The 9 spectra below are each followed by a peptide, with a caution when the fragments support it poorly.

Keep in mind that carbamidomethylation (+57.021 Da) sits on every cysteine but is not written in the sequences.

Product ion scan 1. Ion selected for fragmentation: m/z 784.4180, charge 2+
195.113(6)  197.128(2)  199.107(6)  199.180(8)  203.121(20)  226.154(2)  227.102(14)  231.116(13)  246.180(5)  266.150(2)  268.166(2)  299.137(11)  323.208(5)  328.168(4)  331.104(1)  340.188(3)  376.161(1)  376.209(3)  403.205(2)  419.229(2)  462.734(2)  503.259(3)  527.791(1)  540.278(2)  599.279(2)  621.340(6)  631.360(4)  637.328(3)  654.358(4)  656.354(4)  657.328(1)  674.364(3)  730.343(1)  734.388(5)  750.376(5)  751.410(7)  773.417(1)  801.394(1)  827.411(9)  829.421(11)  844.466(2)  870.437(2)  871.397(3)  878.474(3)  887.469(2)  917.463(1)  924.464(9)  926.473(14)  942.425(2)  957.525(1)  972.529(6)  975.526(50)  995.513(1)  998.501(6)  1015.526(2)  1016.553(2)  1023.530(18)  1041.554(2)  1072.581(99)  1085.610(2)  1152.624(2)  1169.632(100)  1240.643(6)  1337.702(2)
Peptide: VMPAPPPKENAW[Trp->Kynurenin]VK 90%
Calculated mass: 1566.8228 Da
Order not fixed by the main ion series: V1-M2, N10-W12, V13-K14
Interpreted peaks:
int. PP	195.113
a(2)	203.121
int. PK	226.154
b(2)	231.116
y(2)	246.180
int. PAP	266.150
int. PPK	323.208
b(3)	328.168
int. NAW[Trp->Kynurenin]	376.161
y(3)-NH3	419.229
y(9)-H2O++	527.791
int. PKENA	540.278
y(5)	621.340
int. PPKENA	637.328
y(6)	750.376
y(7)	878.474
y(8)-H2O	957.525
y(8)	975.526
y(9)	1072.581
y(10)	1169.632

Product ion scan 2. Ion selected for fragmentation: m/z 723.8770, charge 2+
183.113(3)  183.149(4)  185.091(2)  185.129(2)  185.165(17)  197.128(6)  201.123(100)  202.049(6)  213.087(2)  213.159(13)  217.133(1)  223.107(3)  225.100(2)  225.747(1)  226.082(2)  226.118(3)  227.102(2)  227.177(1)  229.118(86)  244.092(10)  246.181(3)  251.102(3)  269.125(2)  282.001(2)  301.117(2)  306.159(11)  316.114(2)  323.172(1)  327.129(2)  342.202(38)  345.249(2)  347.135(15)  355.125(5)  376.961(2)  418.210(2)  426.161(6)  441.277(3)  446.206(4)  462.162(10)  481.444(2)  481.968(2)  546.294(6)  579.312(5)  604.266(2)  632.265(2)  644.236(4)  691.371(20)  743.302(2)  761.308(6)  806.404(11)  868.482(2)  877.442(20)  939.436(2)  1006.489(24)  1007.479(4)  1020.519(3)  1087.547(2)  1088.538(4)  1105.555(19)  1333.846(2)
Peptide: DILVEADGAW[Dioxidation]VVK 90%
Calculated mass: 1445.7402 Da
Order not fixed by the main ion series: D1-I2, G8-W10, V12-K13
Interpreted peaks:
int. LV-CO	185.165
a(2)	201.123
int. LV	213.159
int. IL	227.177
b(2)	229.118
int. ADG	244.092
y(2)	246.181
int. EAD	316.114
b(3)	342.202
y(3)	345.249
int. GAW[Dioxidation]	347.135
int. GAW[Dioxidation]V	446.206
int. DGAW[Dioxidation]	462.162
y(4)-NH3	546.294
y(6)	691.371
y(7)	806.404
y(8)	877.442
y(9)	1006.489
y(10)-H2O	1087.547
y(10)	1105.555

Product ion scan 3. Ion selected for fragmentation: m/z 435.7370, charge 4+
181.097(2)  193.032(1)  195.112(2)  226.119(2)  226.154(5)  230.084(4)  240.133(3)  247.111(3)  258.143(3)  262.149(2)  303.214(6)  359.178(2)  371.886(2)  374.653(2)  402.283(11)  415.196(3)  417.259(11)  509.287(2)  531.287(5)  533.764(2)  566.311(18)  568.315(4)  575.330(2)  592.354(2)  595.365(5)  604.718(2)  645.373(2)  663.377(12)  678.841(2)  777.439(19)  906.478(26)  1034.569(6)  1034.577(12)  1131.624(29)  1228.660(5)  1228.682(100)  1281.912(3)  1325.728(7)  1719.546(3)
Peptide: VM[Oxidation]PAPPPKENAW[Trp->Kynurenin]VKR 90%
Calculated mass: 1738.9189 Da
Order not fixed by the main ion series: V1-M2, P3-A4, N10-A11, K14-R15
Interpreted peaks:
int. PP	195.112
int. PK	226.154
int. KE-H2O	240.133
b(2)	247.111
int. KE	258.143
y(2)	303.214
y(3)	402.283
b(4)	415.196
y(8)-NH3++	509.287
y(9)++	566.311
y(4)-NH3	575.330
y(4)	592.354
y(11)++	663.377
y(6)	777.439
y(7)	906.478
y(8)	1034.577
y(9)	1131.624
y(10)	1228.682
y(11)	1325.728

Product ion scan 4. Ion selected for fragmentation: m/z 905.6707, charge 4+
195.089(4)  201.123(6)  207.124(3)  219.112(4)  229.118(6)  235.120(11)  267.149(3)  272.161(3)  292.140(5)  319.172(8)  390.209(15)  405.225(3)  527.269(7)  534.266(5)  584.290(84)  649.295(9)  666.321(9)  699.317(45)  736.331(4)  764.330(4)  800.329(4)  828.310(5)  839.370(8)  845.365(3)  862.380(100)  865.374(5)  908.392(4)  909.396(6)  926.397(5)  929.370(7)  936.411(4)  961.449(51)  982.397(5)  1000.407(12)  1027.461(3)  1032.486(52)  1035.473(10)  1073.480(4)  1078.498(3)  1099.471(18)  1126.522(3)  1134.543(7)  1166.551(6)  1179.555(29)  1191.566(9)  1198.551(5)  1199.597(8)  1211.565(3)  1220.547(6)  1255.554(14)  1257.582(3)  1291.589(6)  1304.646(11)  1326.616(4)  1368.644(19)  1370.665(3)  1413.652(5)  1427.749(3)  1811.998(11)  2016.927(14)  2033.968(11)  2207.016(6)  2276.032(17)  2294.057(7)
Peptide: VEM[Oxidation]EDAHTAVVGIPHGLEDW[Trp->Kynurenin]SFFAVYDGHAGSR 85%
Calculated mass: 3618.6474 Da
Order not fixed by the main ion series: V1-E2, M3-H7, P14-D19, G31-R33
Interpreted peaks:
int. HG	195.089
a(2)	201.123
int. PH-CO	207.124
int. FA	219.112
b(2)	229.118
int. PH	235.120
int. TAV	272.161
int. PHG	292.140
y(3)	319.172
y(4)	390.209
int. GIPH	405.225
y(5)	527.269
int. PHGLE	534.266
y(6)	584.290
int. PHGLED	649.295
y(7)	699.317
a(7)	800.329
b(7)	828.310
y(8)-NH3	845.365
y(8)	862.380
b(8)-CH4SO	865.374
b(8)	929.370
b(9)-CH4SO	936.411
y(9)	961.449
b(9)-H2O	982.397
b(9)	1000.407
y(10)	1032.486
b(10)-CH4SO	1035.473
b(10)	1099.471
y(20)++	1126.522
b(11)-CH4SO	1134.543
y(11)	1179.555
b(12)-CH4SO	1191.566
b(11)	1198.551
y(22)++	1211.565
b(12)	1255.554
b(13)-CH4SO	1304.646
y(12)	1326.616
b(13)	1368.644
y(13)	1413.652
b(19)	2016.927
b(20)	2207.016
b(21)-H2O	2276.032
b(21)	2294.057

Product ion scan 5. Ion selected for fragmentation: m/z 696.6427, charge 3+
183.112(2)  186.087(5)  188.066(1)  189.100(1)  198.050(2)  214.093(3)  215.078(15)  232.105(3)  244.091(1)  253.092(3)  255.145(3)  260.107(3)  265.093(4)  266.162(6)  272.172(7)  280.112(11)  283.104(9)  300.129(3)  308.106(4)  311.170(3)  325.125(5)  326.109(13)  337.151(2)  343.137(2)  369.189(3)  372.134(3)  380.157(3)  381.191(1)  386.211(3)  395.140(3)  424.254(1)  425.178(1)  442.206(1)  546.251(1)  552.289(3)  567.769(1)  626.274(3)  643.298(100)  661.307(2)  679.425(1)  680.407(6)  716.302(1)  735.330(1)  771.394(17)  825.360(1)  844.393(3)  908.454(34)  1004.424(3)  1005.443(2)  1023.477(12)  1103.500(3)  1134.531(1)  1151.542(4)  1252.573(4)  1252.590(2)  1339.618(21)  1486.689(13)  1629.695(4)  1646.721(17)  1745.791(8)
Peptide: [Carbamyl]-NGQVCFSTQDHKPCNPR 75%
Interpreted peaks:
int. GQ	186.087
b(2)-NH3	198.050
b(2)	215.078
int. QD	244.091
int. DH	253.092
y(2)-NH3	255.145
int. VC	260.107
int. HK	266.162
y(2)	272.172
int. CF-CO	280.112
int. CF	308.106
b(3)-H2O	325.125
b(3)-NH3	326.109
b(3)	343.137
y(3)-NH3	369.189
int. PCN	372.134
int. DHK	381.191
y(3)	386.211
int. CFS	395.140
b(4)-NH3	425.178
b(4)	442.206
y(4)	546.251
y(5)-NH3	626.274
y(5)	643.298
y(11)-H2O++	661.307
y(12)-NH3++	735.330
y(6)	771.394
y(7)	908.454
y(8)	1023.477
y(9)	1151.542
y(10)	1252.590
y(11)	1339.618
y(12)	1486.689
y(13)-NH3	1629.695
y(13)	1646.721
y(14)	1745.791

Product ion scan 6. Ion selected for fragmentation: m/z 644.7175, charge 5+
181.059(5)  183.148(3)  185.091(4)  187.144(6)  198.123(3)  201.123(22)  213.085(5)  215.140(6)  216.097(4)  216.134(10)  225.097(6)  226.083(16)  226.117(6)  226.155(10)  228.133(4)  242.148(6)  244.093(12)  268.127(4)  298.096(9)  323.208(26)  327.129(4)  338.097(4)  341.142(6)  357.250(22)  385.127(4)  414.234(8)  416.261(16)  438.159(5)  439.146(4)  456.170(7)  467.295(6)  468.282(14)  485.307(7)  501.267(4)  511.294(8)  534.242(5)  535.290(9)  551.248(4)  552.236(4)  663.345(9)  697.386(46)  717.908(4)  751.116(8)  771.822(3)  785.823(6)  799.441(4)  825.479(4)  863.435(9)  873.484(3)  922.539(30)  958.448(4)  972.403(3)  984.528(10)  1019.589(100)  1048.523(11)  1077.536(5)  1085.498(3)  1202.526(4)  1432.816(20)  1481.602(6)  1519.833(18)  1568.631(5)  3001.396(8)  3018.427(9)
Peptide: SLENETLNKEEDCHSPTSKPPKPDQPLK with an M+1 precursor 65%; or SLEN[Deamidated]ETLNKEEDCHSPTSKPPKPDQPLK 10%; or SLENETLN[Deamidated]KEEDCHSPTSKPPKPDQPLK 10%
Interpreted peaks, taking the likeliest candidate:
int. SP	185.091
int. TL-CO	187.144
int. QP-CO	198.123
b(2)	201.123
int. PD	213.085
int. TL	215.140
int. EN-CO	216.097
int. SK	216.134
int. HS	225.097
int. EN-H2O	226.083
int. QP	226.117
int. KP	226.155
int. LN	228.133
int. EN	244.093
int. CH	298.096
int. KPP	323.208
int. PDQ	341.142
y(3)	357.250
int. CHS	385.127
int. PTSK	414.234
y(4)-H2O	467.295
y(4)-NH3	468.282
y(4)	485.307
int. PPKPD	535.290
int. PPKPDQ	663.345
y(6)	697.386
y(7)	825.479
y(8)	922.539
y(9)	1019.589
y(13)	1432.816
y(14)	1519.833
y(26)-NH3	3001.396
y(26)	3018.427

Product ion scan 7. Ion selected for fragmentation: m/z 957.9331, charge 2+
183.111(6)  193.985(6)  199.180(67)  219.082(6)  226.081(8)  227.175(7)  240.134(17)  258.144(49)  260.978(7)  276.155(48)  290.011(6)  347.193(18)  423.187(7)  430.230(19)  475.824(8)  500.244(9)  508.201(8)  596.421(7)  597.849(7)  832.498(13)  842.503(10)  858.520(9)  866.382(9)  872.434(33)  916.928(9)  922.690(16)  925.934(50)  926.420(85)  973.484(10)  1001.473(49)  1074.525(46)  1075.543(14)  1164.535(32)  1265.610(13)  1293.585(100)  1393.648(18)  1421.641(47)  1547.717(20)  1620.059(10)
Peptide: ILNEMRDQ[Deamidated]YEQM[Oxidation]AEK 95%
Calculated mass: 1913.8499 Da
Order not fixed by the main ion series: N3-D7, E14-K15
Interpreted peaks:
a(2)	199.180
int. M[Oxidation]A	219.082
b(2)	227.175
y(2)-H2O	258.144
y(2)	276.155
y(3)	347.193
y(4)-CH4SO	430.230
b(7)	872.434
parent-CH4SO++	925.934
a(8)	973.484
b(8)	1001.473
b(9)	1164.535
b(10)	1293.585
a(11)	1393.648
b(11)	1421.641

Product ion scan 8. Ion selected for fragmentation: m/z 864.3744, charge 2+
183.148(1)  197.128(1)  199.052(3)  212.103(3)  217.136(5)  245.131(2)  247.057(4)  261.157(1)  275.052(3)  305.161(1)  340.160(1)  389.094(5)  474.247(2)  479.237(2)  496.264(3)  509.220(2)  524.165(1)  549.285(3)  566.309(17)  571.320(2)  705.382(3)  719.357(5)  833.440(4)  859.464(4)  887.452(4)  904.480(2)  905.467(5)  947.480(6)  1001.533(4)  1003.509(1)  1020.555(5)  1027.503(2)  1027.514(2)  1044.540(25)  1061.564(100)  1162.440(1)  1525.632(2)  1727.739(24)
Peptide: no confident match

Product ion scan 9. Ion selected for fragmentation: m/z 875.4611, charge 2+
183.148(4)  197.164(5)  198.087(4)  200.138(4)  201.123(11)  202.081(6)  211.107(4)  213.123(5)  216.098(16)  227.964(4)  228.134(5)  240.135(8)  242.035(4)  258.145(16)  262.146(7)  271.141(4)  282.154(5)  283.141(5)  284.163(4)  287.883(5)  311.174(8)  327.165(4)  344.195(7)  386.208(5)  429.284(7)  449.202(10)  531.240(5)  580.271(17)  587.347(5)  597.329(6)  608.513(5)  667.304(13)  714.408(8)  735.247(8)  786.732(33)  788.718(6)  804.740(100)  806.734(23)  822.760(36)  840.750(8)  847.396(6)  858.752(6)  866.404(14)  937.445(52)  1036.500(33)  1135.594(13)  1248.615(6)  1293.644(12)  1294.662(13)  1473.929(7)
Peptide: KTNLSAVVAAQSNW[Trp->Kynurenin]EK 90%
Calculated mass: 1748.9057 Da
Order not fixed by the main ion series: K1-N3, S5-A6, A10-Q11, N13-K16
Interpreted peaks:
b(2)-NH3	213.123
y(2)-H2O	258.145
int. AAQ	271.141
b(3)-NH3	327.165
b(3)	344.195
y(3)-NH3	449.202
y(4)	580.271
b(6)-H2O	597.329
y(5)	667.304
b(7)	714.408
y(7)	866.404
y(8)	937.445
y(9)	1036.500
y(10)	1135.594
y(12)	1293.644

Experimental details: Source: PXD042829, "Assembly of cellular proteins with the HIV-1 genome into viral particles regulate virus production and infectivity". The biological material was derived from Homo sapiens. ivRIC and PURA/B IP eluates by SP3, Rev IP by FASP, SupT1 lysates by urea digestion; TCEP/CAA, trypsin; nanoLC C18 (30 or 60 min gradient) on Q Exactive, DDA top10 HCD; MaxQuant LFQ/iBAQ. Proteins were subjected to digestion with trypsin. Instrument of acquisition: Q Exactive. The peak lists were processed by MaxQuant, which moves fragments of known charge to their 1+ m/z.